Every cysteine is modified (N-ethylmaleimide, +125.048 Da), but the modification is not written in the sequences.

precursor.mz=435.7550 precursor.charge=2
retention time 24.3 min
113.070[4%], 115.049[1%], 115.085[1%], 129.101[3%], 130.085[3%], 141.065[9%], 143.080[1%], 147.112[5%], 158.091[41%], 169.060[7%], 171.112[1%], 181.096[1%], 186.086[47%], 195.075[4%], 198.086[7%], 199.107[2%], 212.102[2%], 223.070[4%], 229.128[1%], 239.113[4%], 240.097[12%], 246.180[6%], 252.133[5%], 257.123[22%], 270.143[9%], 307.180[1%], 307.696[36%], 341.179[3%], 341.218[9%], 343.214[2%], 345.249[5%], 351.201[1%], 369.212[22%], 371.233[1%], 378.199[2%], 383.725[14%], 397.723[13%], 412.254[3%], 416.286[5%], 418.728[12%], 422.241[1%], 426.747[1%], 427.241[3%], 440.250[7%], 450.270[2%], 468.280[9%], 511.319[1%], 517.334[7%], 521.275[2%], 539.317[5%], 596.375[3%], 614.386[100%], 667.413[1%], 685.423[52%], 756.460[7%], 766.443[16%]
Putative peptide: NAAPTAVVK
Chance of being right: 99%
Modifications: none
Chemical formula: C38H67N11O12
Calculated mass: 869.4971 Da
Error: -1.9 ppm
Matched intensity: 78%
Observed mass: 869.495 Da
Matched peaks: 147.11 (y1), 246.18 (y2), 345.25 (y3), 416.29 (y4), 517.33 (y5), 614.39 (y6), 307.70 (y6++), 685.42 (y7), 343.21 (y7++), 756.46 (y8), 186.09 (b2), 257.12 (b3), 129.10 (y1-H2O), 130.09 (y1-NH3), 596.38 (y6-H2O), 667.41 (y7-H2O), 169.06 (b2-NH3), 239.11 (b3-H2O), 240.10 (b3-NH3), 158.09 (a2), 229.13 (a3), 426.75 (precursor-H2O++), 427.24 (precursor-NH3++), 115.09 (int(AA-CO)), 143.08 (int(AA)), 171.11 (int(AV)), 181.10 (int(PT-H2O)), 199.11 (int(PT)), 252.13 (int(APT-H2O)), 270.14 (int(APT)), 341.18 (int(AAPT)), 369.21 (int(PTAV)), 468.28 (int(PTAVV))

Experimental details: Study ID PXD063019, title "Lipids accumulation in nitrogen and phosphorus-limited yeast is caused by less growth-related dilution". Species listed for the study: Yarrowia lipolytica and Rhodotorula toruloides. Sample details: strain: IFO0880; material: cells; method: label-free data-dependent acquisition, Orbitrap Fusion Lumos. The proteins had been digested by trypsin. Frag. method: HCD.